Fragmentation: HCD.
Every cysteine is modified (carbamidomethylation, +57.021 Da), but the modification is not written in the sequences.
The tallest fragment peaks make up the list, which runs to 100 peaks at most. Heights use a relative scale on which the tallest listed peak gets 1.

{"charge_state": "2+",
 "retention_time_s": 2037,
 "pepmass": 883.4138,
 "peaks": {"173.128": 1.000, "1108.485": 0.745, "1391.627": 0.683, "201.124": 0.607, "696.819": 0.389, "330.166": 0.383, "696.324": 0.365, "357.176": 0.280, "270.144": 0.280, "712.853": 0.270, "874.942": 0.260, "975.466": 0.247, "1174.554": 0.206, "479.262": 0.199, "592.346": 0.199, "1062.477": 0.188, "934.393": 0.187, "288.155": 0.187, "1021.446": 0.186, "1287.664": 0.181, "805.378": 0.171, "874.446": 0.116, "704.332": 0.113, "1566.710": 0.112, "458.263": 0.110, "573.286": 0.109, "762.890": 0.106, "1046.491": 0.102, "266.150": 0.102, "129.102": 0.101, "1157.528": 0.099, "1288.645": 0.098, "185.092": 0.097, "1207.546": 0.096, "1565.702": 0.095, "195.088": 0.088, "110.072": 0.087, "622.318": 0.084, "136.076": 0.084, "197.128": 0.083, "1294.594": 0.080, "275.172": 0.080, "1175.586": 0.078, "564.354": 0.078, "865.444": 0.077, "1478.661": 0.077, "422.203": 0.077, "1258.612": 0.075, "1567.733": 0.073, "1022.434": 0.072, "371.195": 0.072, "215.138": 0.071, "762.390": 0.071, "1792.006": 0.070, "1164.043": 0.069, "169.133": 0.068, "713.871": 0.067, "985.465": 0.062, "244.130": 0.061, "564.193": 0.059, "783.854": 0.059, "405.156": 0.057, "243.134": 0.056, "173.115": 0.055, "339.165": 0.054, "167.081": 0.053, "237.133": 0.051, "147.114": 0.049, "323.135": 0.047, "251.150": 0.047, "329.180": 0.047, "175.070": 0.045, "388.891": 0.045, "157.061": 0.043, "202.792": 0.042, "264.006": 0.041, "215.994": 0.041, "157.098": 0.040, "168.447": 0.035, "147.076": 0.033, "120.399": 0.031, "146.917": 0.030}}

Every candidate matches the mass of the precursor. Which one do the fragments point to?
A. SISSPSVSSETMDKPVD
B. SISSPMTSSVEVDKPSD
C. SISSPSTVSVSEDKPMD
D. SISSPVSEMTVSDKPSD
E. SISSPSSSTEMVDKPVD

A = SISSPSVSSETMDKPVD.

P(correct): 99%
Fragment matches:
147.08	internal SS-CO
157.06	internal SS-H2O
157.10	internal SP-CO
167.08	internal SP-H2O
169.13	internal PV-CO
173.13	a2
175.07	internal SS
185.09	internal SP
197.13	internal PV
201.12	b2
244.13	internal DK
270.14	b3-H2O
288.16	b3
330.17	y3
357.18	b4-H2O
371.20	internal SPSV
458.26	y4
573.29	y5
696.32	y13++
704.33	y6
805.38	y7
1021.45	y9
1062.48	b11
1108.49	y10
1207.55	y11
1294.59	y12
1391.63	y13
1478.66	y14
1565.70	y15
1566.71	y15 M+1